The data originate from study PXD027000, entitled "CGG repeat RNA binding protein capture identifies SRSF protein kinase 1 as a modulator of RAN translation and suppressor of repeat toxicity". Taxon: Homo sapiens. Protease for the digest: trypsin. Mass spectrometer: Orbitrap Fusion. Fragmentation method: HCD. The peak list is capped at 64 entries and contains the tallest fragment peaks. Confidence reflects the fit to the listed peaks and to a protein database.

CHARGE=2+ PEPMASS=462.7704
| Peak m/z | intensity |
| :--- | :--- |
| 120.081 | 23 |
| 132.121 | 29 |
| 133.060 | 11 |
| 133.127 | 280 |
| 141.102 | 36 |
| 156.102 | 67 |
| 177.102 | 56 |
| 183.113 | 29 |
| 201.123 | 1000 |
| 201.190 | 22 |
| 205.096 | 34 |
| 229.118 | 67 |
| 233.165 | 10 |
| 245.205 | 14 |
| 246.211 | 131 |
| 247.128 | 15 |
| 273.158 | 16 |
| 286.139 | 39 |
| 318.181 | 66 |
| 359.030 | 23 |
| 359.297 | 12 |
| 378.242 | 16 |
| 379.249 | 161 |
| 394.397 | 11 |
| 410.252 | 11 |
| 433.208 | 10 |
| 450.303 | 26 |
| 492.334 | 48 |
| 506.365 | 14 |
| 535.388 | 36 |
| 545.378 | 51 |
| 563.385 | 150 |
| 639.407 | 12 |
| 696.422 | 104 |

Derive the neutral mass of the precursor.
The calculation (m/z − 1.00728) × 2 returns 923.526 Da.

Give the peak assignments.
ion	m/z
a2	201.12
y3	379.25
int. IK[Label:2H(4)]	246.21
y6	696.42
b2	229.12
int. IGF	318.18
int. GF-CO	177.10
y4	492.33
b3	286.14
int. GF	205.10
int. GFIK[Label:2H(4)]	450.30
immonium F	120.08
y2	247.13
int. FIK[Label:2H(4)]L	506.37
y5	639.41
int. IK[Label:2H(4)]L	359.30
b4	433.21

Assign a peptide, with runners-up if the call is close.
1) DIGFIK[Label:2H(4)]LD - high, 99%

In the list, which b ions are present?
b2, b3 and b4.

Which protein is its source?
Small ribosomal subunit protein uS14 (RPS29, P62273), residues 49 to 56.

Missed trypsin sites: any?
Count: 0.